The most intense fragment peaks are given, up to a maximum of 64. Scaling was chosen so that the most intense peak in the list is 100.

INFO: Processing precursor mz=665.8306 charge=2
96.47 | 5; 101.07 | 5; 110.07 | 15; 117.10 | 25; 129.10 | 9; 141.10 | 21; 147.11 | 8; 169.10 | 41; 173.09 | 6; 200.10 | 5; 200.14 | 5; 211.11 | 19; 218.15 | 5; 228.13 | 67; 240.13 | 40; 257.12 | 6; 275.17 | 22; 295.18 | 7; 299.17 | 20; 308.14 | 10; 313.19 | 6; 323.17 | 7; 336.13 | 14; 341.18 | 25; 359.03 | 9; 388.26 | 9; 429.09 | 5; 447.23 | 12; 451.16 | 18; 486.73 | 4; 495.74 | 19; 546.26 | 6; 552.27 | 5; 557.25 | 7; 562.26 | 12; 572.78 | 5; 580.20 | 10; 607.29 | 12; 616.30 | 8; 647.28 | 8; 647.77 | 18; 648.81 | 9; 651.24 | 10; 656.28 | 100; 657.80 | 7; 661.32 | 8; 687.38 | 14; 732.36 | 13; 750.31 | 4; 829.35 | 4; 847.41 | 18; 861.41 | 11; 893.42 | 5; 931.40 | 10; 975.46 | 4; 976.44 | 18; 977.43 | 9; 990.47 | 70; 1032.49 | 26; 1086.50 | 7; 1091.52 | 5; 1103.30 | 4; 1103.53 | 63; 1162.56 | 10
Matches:
1. VQAGQC[Carbamidomethyl]GNQIGAK - confident
Modifications: carbamidomethylation on C6
Precursor mass error: +0.5 ppm
Matched intensity: 32%
Cleavages seen: 9 of 12
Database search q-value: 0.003
Precursor neutral mass: 1329.647 Da
Specificity: one end was not made by the enzyme
Order not fixed by the main ion series: G4-Q5, G7-Q9
Labelled peaks:
96.47 | 5 (unassigned); 101.07 | 5 (Q immonium); 110.07 | 15 (unassigned); 117.10 | 25 (unassigned); 129.10 | 9 (y1-H2O); 141.10 | 21 (unassigned); 147.11 | 8 (y1); 169.10 | 41 (unassigned); 173.09 | 6 (unassigned); 200.10 | 5 (unassigned); 200.14 | 5 (a2); 211.11 | 19 (b2-NH3); 218.15 | 5 (y2); 228.13 | 67 (b2); 240.13 | 40 (unassigned); 257.12 | 6 (internal QAG); 275.17 | 22 (y3); 295.18 | 7 (unassigned); 299.17 | 20 (b3); 308.14 | 10 (unassigned); 313.19 | 6 (unassigned); 323.17 | 7 (unassigned); 336.13 | 14 (unassigned); 341.18 | 25 (unassigned); 359.03 | 9 (unassigned); 388.26 | 9 (y4); 429.09 | 5 (unassigned); 447.23 | 12 (unassigned); 451.16 | 18 (unassigned); 486.73 | 4 (unassigned); 495.74 | 19 (unassigned); 546.26 | 6 (unassigned); 552.27 | 5 (y11++); 557.25 | 7 (unassigned); 562.26 | 12 (unassigned); 572.78 | 5 (unassigned); 580.20 | 10 (unassigned); 607.29 | 12 (unassigned); 616.30 | 8 (y12++); 647.28 | 8 (unassigned); 647.77 | 18 (unassigned); 648.81 | 9 (unassigned); 651.24 | 10 (unassigned); 656.28 | 100 (unassigned); 657.80 | 7 (unassigned); 661.32 | 8 (unassigned); 687.38 | 14 (y7); 732.36 | 13 (unassigned); 750.31 | 4 (unassigned); 829.35 | 4 (unassigned); 847.41 | 18 (y8); 861.41 | 11 (unassigned); 893.42 | 5 (unassigned); 931.40 | 10 (unassigned); 975.46 | 4 (unassigned); 976.44 | 18 (unassigned); 977.43 | 9 (unassigned); 990.47 | 70 (unassigned); 1032.49 | 26 (y10); 1086.50 | 7 (y11-NH3); 1091.52 | 5 (unassigned); 1103.30 | 4 (unassigned); 1103.53 | 63 (y11); 1162.56 | 10 (unassigned)

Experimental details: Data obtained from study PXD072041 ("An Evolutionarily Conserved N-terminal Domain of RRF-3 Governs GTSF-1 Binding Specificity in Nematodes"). The study covers Caenorhabditis briggsae and Pristionchus pacificus. Sample details: material: whole animals (gravid adults); genotype: wild type; treatment: IgG control (rabbit IgG); time: adult; extract: immunoprecipitation. Digested with trypsin. Which instrument and fragmentation? Q Exactive Plus and HCD.